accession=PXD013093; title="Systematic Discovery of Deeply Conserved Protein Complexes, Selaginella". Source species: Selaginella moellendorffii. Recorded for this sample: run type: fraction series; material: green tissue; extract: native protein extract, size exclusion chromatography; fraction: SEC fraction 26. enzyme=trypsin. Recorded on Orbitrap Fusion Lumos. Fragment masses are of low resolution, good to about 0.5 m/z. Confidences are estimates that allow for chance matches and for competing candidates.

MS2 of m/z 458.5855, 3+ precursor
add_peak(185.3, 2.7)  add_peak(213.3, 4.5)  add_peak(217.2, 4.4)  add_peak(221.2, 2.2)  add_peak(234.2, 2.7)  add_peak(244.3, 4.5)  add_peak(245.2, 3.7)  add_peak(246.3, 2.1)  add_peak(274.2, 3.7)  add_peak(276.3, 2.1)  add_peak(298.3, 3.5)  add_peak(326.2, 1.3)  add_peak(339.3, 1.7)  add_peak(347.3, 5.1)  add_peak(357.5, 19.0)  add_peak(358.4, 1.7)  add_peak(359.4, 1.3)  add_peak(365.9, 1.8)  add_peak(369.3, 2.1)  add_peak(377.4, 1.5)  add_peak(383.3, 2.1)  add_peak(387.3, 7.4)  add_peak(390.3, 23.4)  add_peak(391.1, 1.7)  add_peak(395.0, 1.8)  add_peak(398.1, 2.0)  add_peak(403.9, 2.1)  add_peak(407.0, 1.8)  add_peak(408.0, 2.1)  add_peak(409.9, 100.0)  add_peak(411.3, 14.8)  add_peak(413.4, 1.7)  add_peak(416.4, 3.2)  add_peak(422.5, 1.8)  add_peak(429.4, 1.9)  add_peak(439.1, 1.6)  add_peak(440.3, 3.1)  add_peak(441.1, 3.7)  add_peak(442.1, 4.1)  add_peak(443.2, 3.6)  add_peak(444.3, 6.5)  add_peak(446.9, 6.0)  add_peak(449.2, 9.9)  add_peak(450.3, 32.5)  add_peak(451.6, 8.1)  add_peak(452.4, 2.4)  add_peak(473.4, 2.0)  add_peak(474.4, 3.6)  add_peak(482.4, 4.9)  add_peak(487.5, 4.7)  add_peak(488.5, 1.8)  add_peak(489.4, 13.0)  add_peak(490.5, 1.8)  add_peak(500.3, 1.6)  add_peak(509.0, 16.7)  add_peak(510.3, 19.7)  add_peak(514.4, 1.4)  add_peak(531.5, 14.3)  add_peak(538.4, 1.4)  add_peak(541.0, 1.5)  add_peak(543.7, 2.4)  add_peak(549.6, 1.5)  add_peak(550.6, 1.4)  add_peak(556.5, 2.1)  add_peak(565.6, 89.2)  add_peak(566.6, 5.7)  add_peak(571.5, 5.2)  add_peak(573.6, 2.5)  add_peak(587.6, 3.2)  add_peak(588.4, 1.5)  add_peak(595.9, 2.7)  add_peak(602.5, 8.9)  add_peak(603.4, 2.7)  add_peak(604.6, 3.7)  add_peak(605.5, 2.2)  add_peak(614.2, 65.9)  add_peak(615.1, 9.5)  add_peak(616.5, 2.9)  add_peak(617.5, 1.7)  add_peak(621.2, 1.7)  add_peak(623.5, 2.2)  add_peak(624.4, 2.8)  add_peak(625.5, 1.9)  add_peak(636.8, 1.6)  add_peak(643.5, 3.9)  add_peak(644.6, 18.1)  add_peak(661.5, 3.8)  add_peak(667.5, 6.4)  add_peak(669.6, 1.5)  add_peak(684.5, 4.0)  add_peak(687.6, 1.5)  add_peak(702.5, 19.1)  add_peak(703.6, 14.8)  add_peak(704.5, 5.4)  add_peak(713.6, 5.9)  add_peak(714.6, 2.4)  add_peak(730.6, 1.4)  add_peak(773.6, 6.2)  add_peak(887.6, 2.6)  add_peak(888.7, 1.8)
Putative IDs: {"FPLDSTPEAIRK": "99%"}
Matched intensity: 42%
Observed mass: 1372.735 Da
Residues the ladder does not order: D4-T6, E8-A9, I10-K12
Peak labels: y3 at 416.4, y5 at 616.5, y6^2 at 357.5, y9^2 at 509.0, y10^2 at 565.6, y11^3 at 409.9, b6 at 661.5, a2 at 217.2, y11^2 or b11^2 at 614.2